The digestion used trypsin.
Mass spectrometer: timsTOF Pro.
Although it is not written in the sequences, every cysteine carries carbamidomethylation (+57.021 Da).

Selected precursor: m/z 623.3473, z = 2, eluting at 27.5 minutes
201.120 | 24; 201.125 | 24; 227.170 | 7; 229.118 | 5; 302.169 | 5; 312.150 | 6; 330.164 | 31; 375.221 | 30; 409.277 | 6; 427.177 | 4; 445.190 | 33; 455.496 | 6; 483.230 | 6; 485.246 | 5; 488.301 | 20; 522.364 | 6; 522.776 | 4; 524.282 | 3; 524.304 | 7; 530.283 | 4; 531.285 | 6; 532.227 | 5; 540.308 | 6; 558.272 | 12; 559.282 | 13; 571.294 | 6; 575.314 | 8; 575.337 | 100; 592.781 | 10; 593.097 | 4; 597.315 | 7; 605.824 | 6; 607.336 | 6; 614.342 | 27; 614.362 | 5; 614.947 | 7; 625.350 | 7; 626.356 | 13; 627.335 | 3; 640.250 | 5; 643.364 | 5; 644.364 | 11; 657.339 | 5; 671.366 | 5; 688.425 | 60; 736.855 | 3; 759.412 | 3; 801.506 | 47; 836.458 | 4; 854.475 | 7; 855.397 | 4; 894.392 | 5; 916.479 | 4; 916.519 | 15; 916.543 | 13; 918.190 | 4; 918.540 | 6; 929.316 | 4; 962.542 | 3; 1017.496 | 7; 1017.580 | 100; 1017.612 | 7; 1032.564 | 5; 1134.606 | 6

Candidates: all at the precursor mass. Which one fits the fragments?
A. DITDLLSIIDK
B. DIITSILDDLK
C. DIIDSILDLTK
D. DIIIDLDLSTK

A.

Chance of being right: 99%
Matched peaks: a2 201.125 | b2 229.118 | a3 302.169 | b3-18 312.150 | b3 330.164 | y3 375.221 | b4-18 427.177 | b4 445.190 | y4 488.301 | a5 530.283 | b5 558.272 | y5 575.337 | precursor-18(2+) 614.342 | a6 643.364 | b6 671.366 | y6 688.425 | y7 801.506 | y8 916.543 | y9 1017.580